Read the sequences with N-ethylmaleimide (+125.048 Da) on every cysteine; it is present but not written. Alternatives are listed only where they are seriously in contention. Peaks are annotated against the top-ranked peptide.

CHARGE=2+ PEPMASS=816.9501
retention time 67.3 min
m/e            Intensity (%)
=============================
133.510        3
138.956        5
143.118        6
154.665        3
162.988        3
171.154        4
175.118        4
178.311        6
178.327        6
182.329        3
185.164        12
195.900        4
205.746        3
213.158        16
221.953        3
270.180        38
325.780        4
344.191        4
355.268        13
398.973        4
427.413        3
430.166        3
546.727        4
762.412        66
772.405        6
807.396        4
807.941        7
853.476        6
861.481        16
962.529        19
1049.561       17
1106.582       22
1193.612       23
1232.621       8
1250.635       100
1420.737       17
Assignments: y1 +R at 175.12, y6 at 762.41, y7 +V at 861.48, y8 +T at 962.53, y9 +S at 1049.56, y10 +G at 1106.58, y11 +S at 1193.61, y12 +G at 1250.64, y14 +GI at 1420.74, b2 +VL at 213.16, b3 +G at 270.18, y12-18 at 1232.62, b10-18 at 853.48, a2 at 185.16, p-18(2+) at 807.94
Putative peptide: VLGIGSGSTVPYVVER [99%]
Formula: C73H121N19O23
Error: -1.6 ppm
Bond coverage: 10 of 15
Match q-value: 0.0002
Neutral mass: 1631.886 Da
Order not shown by the fragments: V1-L2, P11-E15

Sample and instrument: The study's record names Yarrowia lipolytica and Rhodotorula toruloides. Digestion: trypsin. The data were collected using HCD fragmentation.